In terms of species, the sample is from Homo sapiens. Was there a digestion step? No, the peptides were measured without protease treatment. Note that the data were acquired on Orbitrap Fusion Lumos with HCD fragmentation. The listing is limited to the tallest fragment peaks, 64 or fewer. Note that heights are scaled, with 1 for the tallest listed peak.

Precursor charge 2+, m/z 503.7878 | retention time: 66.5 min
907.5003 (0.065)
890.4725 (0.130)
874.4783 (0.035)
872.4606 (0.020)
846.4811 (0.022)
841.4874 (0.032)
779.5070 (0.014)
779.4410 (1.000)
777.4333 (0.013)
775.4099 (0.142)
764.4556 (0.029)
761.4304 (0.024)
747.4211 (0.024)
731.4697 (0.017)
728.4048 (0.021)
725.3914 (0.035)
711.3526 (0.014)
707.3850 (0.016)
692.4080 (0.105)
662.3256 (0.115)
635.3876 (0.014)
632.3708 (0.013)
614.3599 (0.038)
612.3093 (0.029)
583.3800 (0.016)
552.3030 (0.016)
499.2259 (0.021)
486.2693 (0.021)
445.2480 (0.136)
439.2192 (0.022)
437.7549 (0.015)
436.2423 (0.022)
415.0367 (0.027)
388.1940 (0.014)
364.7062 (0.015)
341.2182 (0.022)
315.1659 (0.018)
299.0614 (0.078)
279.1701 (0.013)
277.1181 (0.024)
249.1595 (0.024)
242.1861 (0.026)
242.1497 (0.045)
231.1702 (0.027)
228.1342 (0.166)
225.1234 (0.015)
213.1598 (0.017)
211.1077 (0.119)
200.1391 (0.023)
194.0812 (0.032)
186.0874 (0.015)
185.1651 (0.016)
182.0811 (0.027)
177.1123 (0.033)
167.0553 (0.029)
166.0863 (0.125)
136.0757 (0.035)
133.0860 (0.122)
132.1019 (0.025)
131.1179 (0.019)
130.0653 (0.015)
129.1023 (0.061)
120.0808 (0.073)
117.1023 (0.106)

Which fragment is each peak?
779.4410 = y7, 228.1342 = b2, 445.2480 = y8-H2O^2+, 890.4725 = y8-NH3, 166.0863 = y1, 211.1077 = b2-NH3, 692.4080 = y6, 120.0808 = imm. F, 907.5003 = y8, 841.4874 = b8, 761.4304 = y7-H2O, 200.1391 = a2, 728.4048 = b7, 315.1659 = b3, 364.7062 = b7^2+, 635.3876 = y5, 388.1940 = int(SGSR), 279.1701 = y2

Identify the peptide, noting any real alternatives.
1) VQSGSRLLF (confidence 0.99)

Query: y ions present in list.
y1, y2, y5, y6, y7 and y8.

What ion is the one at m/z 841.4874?
The m/z 841.4874 peak is b8, meaning the first 8 residues (VQSGSRLL), charge 1+.

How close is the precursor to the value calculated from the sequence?
The error is +0.3 ppm, given a calculated m/z of 503.7876.